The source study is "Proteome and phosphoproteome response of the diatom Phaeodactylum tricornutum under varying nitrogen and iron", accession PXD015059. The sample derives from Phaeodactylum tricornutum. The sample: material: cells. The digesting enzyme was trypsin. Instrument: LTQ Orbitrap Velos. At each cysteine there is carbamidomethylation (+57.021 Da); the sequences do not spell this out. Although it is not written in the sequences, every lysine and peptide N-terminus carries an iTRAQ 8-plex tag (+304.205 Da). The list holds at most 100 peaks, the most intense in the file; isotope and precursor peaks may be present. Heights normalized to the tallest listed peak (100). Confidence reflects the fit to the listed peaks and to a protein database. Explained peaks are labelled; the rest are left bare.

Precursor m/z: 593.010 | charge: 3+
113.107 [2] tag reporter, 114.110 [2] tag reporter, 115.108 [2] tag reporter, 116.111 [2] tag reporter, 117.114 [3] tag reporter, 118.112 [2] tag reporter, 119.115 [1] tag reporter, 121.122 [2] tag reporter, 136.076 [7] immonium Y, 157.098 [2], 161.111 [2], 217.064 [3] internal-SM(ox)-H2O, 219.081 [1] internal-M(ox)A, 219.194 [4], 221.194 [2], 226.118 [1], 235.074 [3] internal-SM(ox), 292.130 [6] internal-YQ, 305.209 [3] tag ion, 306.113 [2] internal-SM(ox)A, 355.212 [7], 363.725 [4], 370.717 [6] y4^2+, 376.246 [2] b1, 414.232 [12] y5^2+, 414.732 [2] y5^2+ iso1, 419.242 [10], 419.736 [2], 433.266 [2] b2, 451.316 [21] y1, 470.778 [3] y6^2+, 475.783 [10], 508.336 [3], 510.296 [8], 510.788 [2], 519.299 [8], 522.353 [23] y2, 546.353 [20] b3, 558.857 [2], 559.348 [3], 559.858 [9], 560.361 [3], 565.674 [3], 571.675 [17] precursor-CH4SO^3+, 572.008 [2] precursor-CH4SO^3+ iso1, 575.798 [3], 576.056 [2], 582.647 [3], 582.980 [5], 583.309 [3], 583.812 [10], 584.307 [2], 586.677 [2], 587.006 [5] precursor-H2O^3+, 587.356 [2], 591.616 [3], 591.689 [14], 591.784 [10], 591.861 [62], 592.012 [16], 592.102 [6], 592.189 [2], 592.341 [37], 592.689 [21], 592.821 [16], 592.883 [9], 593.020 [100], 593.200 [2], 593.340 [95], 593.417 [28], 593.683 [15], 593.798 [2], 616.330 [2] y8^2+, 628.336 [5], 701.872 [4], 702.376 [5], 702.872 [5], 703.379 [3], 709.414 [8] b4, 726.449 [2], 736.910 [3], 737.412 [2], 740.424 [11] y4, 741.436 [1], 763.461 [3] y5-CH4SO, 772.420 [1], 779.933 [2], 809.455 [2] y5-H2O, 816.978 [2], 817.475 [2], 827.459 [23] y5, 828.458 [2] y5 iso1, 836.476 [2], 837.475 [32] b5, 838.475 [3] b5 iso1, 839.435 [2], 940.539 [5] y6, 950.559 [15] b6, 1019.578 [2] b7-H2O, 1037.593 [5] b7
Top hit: AGIYQISM(ox)AAK, almost certain, 99%
Monoisotopic mass: 1776.0065 Da; Explained intensity: 31%; Bond coverage: 9 of 10; Protein: Uncharacterized protein (PTTT1_LOCUS16588, A0A8J9SJI4); Taxon: Phaeodactylum tricornutum; Neutral mass: 1776.008 Da; Residues the ladder does not order: M8-A9